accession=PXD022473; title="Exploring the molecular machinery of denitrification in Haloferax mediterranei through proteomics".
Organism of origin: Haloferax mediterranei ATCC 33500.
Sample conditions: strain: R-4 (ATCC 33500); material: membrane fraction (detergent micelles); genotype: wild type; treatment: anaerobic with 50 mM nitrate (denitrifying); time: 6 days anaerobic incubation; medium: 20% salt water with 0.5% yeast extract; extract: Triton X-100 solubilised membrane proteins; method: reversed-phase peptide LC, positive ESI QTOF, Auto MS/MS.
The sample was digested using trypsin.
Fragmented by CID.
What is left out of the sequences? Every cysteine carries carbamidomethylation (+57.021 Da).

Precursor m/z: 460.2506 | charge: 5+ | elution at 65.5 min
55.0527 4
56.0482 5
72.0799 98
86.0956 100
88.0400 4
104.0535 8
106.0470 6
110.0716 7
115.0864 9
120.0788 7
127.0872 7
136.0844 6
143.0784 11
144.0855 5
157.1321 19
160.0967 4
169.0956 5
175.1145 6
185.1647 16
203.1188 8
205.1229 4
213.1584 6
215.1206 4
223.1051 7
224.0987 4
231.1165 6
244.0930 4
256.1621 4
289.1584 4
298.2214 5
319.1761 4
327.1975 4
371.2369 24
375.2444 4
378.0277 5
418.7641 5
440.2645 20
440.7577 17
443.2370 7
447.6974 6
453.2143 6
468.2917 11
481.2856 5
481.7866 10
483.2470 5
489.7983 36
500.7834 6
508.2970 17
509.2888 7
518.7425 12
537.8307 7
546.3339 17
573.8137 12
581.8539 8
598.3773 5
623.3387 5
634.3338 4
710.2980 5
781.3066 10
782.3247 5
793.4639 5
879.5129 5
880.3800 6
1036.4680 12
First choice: AAIAAHEEGADVAIVSK[+43.0058]LHPVR - 0.35
Fragment assignments: {"imm. V": 72.0799, "imm. L/I": 86.0956, "imm. D": 88.0400, "imm. H": 110.0716, "a2": 115.0864, "internal IV-CO": 185.1647, "internal IV": 213.1584, "internal GAD": 244.0930, "b3": 256.1621, "b4": 327.1975, "y3": 371.2369, "y7++": 440.2645, "y8-NH3++": 481.2856, "y8++": 489.7983, "y4": 508.2970, "b11++": 518.7425, "y9-NH3++": 537.8307, "y9++": 546.3339, "y10++": 581.8539, "y7": 879.5129, "b11": 1036.4680}